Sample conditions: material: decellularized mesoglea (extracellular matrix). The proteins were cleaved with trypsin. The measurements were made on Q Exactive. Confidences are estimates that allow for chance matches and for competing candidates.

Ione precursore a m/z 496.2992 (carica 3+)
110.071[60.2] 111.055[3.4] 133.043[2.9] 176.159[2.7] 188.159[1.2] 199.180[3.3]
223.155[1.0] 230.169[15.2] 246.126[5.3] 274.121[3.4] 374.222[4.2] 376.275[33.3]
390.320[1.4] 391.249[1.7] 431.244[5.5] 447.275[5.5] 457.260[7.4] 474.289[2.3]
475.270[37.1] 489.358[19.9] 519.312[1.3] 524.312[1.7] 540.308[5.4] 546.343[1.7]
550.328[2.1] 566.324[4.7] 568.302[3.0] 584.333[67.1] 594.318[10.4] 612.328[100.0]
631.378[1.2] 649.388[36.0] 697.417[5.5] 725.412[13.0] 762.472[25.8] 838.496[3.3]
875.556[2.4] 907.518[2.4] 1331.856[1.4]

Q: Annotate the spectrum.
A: immonium H at 110.071, immonium C(cam) at 133.043, intact tag at 230.169, LC(+57.02)-28 internal at 246.126, LC(+57.02) internal at 274.121, b_2 at 374.222, y_1 at 376.275, a_3 at 447.275, b_3-18 at 457.260, b_3 at 475.270, y_2 at 489.358, a_4 at 584.333, b_4-18 at 594.318, b_4 at 612.328, y_3-18 at 631.378, y_3 at 649.388, a_5 at 697.417, b_5 at 725.412, y_4 at 762.472, b_6 at 838.496, y_5 at 875.556

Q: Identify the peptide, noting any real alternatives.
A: (+229.16)-SGTHILC(+57.02)IK(+229.16)
Estimated probability: 99%

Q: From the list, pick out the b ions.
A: b2, b3, b4, b5 and b6.

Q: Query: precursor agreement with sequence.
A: Error +1.0 ppm vs. calculated m/z 496.2987.

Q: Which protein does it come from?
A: Pyruvate carboxylase (NEMVEDRAFT_v1g178585, A7RIZ1), residues 751 to 759.